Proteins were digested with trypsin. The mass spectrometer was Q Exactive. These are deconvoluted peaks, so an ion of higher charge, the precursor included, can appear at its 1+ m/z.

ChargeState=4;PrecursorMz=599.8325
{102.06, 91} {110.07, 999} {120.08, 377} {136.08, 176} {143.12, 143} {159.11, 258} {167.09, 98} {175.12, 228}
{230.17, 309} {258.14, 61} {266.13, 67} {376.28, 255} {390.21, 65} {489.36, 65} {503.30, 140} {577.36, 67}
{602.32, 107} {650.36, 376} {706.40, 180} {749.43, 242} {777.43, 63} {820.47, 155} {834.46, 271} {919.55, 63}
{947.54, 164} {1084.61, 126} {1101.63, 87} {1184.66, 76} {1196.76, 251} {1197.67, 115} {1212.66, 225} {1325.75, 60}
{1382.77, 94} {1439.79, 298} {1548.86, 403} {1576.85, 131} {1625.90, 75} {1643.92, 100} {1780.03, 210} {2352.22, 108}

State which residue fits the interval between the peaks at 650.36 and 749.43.
The peaks are 99.07 apart, matching valine (V) with residue mass 99.07.

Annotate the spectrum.
- Imm-H, 110.07
- a13, 1548.86
- Imm-F, 120.08
- y5, 650.36
- cleaved tag, 230.17
- b12, 1439.79
- b6, 834.46
- y6, 749.43
- y1, 175.12
- b9, 1212.66
- b4, 706.40
- b7, 947.54
- y7, 820.47
- y4, 503.30
- b13, 1576.85
- b8, 1084.61
- b11, 1382.77
- Imm-E, 102.06
- y11, 1184.66
- b3, 577.36
- int HQ, 266.13
- y3, 390.21
- b5, 777.43
- a7, 919.55
- b10, 1325.75

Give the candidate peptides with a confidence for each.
{"[TMT6plex]-LSFEAGIHQLGGHAVFLNTR": "99%"}

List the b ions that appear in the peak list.
b3, b4, b5, b6, b7, b8, b9, b10, b11, b12 and b13.

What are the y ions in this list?
y1, y3, y4, y5, y6, y7 and y11.

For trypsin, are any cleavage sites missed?
None present.